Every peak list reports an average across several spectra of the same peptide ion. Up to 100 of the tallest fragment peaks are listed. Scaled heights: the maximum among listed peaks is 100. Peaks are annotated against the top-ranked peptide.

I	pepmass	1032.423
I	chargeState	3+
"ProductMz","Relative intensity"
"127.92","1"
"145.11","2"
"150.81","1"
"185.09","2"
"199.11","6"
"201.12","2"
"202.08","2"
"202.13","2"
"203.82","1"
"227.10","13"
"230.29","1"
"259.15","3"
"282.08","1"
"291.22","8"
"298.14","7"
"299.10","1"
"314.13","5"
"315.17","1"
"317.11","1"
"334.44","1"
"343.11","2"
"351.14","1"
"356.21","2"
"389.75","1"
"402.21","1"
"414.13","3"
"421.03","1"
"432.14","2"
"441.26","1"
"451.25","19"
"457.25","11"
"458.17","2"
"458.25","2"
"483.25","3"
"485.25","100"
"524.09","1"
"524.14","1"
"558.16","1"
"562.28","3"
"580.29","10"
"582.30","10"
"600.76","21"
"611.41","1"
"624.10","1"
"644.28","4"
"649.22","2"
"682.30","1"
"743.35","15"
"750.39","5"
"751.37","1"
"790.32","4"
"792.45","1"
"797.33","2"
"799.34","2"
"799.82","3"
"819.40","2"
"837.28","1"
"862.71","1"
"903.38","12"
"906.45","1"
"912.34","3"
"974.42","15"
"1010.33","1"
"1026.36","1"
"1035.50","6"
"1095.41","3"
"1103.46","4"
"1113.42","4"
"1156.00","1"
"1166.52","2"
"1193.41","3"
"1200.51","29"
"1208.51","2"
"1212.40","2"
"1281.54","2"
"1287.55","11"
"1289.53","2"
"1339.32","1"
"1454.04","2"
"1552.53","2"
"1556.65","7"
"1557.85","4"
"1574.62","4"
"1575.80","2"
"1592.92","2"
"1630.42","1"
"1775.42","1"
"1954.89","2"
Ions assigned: 145.11 intact tag; 185.09 SP internal; 199.11 PE-CO internal; 201.12 SL internal; 202.08 NS internal; 202.13 b1; 227.10 PE internal; 259.15 b2; 291.22 y1; 298.14 PEA internal; 299.10 DNS-H2O internal; 314.13 SPE internal; 317.11 DNS internal; 356.21 b3; 402.21 NSLS internal; 432.14 DDNS internal; 451.25 y2; 457.25 a4; 458.17 PEAC[Carbamidomethyl] internal; 458.25 a4 iso1; 485.25 b4; 562.28 y3-H2O; 580.29 y3; 582.30 b5; 600.76 y8²⁺; 644.28 y9²⁺; 649.22 PPASS[Phospho]E internal; 743.35 y4; 750.39 b7; 903.38 y5; 906.45 b9-H3PO4; 974.42 y6; 1035.50 b10-H3PO4; 1103.46 y7; 1166.52 b11-H3PO4; 1200.51 y8; 1208.51 y20-H3PO4²⁺; 1287.55 y9
Plausible peptides:
  [iTRAQ4plex]-GGPEPPASS[Phospho]EMDDNSLSPEAC[Carbamidomethyl]YEC[Carbamidomethyl]K[iTRAQ4plex] - possible
  [iTRAQ4plex]-GGPEPPAS[Phospho]SEMDDNSLSPEAC[Carbamidomethyl]YEC[Carbamidomethyl]K[iTRAQ4plex] - possible
Protein: Fibrillin-1 (Fbn1, Q61554)

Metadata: Material from Mus musculus was analysed. The spectra were recorded with HCD fragmentation.